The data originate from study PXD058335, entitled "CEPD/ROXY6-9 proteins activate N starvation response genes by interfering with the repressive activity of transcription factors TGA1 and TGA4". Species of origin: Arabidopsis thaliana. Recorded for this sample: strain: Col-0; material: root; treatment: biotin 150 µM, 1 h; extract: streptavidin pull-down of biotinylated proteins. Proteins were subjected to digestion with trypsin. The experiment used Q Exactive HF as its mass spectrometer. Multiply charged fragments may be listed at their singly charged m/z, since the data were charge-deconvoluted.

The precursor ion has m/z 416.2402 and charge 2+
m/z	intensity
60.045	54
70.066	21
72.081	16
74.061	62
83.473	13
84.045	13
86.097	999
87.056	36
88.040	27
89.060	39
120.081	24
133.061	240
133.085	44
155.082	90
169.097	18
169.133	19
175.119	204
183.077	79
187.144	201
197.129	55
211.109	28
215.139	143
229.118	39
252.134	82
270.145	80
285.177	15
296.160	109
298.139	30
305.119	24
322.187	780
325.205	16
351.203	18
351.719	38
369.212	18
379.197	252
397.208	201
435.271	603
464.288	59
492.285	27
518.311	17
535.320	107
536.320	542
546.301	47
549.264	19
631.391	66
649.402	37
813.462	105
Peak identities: 175.119 y1, 322.187 y2, 435.271 y3, 536.320 y4, 649.402 y5, 325.205 y5²⁺, 183.077 b2, 296.160 b3, 397.208 b4, 518.311 y4-H2O, 631.391 y5-H2O, 351.719 y6-H2O²⁺, 379.197 b4-H2O, 492.285 b5-H2O, 84.045 a1, 155.082 a2, 369.212 a4, 187.144 internal-LT-CO, 197.129 internal-LT-H2O, 215.139 internal-LT, 74.061 imm T, 86.097 imm L/I, 120.081 imm F
Peptide: (-17.03)-QALTIFR
Confidence: 0.99
Modified residues: cyclisation to pyroglutamate on the N-terminus; Theoretical neutral mass: 830.4650 Da; Precursor mass error: +1.0 ppm; Explained intensity: 80%; Cleavages seen: 5 of 6; Measured neutral mass: 830.466 Da; Residues the ladder does not order: Q1-A2